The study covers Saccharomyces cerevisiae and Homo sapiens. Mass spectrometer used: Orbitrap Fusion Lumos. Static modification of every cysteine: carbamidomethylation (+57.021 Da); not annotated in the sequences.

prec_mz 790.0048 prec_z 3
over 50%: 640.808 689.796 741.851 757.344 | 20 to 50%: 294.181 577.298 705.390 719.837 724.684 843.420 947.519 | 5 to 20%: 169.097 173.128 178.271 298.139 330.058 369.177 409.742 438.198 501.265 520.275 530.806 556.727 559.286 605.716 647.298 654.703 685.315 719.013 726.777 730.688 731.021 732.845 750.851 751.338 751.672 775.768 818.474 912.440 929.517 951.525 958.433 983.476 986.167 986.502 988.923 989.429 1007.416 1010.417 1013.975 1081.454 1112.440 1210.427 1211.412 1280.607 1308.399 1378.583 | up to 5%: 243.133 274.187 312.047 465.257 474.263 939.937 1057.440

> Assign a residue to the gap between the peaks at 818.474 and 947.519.
The residue mass of glutamate (E) is 129.043, which matches the gap of 129.045.

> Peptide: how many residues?
Peptide length = 19 residues.

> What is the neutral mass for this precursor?
By the relation M = (m/z − 1.00728) × 3, M is 2366.993 Da.

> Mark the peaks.
precursor-H3PO4³⁺ = 757.34 | y(5) = 577.30 | y(2) = 294.18 | y(8) = 947.52 | y(6) = 705.39 | y(7) = 818.47 | b(10)-H3PO4²⁺ = 605.72 | y(9)²⁺ = 530.81 | y(4) = 520.28 | b(10)-H3PO4 = 1210.43 | b(10)²⁺ = 654.70 | b(17)-H3PO4²⁺+i = 989.43 | b(12)-H3PO4²⁺ = 726.78 | b(12)²⁺ = 775.77 | b(6)-H3PO4 = 685.32 | b(4) = 501.27 | b(17)-H3PO4²⁺ = 988.92 | b(10) = 1308.40 | y(7)²⁺ = 409.74 | y(17)-H3PO4²⁺ = 1007.42 | b(10)-H3PO4+i = 1211.41 | y(5)-H2O = 559.29 | y(8)²⁺ = 474.26 | y(8)-H2O²⁺ = 465.26

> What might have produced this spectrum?
KKDES[Phospho]DS[Phospho]ENDIEIKGPEFK (0.99)

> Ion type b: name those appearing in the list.
b4, b10 and b12.